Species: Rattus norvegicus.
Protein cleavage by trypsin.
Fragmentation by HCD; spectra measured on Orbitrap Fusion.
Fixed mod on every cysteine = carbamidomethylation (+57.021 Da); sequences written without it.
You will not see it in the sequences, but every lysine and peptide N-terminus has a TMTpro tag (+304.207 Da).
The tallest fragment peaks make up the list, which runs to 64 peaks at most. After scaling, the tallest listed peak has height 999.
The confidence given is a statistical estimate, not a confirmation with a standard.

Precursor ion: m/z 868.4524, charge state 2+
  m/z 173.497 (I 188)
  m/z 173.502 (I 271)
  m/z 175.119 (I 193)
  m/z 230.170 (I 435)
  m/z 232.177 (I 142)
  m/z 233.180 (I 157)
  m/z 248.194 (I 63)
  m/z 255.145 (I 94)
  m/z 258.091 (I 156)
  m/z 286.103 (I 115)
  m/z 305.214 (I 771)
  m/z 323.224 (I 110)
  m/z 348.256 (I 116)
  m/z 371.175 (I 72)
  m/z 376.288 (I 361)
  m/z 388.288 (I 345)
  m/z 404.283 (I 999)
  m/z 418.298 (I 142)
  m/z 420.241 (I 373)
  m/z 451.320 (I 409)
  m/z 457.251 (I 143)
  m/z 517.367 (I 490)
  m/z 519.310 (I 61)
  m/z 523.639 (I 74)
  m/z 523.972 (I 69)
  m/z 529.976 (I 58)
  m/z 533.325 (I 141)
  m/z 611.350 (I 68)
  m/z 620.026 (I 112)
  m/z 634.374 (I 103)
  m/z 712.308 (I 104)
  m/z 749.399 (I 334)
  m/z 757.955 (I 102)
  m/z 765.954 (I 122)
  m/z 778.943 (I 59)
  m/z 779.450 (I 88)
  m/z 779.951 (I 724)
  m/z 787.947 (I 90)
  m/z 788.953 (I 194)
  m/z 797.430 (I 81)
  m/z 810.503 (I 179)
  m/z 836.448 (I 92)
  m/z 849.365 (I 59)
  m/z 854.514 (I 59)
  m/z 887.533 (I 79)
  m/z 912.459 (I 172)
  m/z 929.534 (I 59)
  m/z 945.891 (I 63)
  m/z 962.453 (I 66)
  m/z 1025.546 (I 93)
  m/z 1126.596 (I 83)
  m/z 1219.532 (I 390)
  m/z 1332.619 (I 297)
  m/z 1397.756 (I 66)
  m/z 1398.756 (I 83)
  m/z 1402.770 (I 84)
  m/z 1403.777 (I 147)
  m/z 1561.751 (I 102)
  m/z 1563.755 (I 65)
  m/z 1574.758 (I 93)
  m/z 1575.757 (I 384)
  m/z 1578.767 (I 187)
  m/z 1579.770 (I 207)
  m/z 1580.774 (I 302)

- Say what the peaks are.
  175.119  y1 +R
712.308  y5
849.365  y6 +H
962.453  y7 +L
1219.532  y9 +PC
1332.619  y10 +L
404.283  b1 +V
517.367  b2 +L
887.533  b5 +PCL
376.288  a1
371.175  internal-LPC
305.214  intact tag

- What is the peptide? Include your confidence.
  VLPCLHTFCER
Conf.: near certain, 99%
Could also be: none found

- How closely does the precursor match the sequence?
  The calculated m/z is 868.4508, so the error is +1.9 ppm.

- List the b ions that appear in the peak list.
  b1, b2 and b5.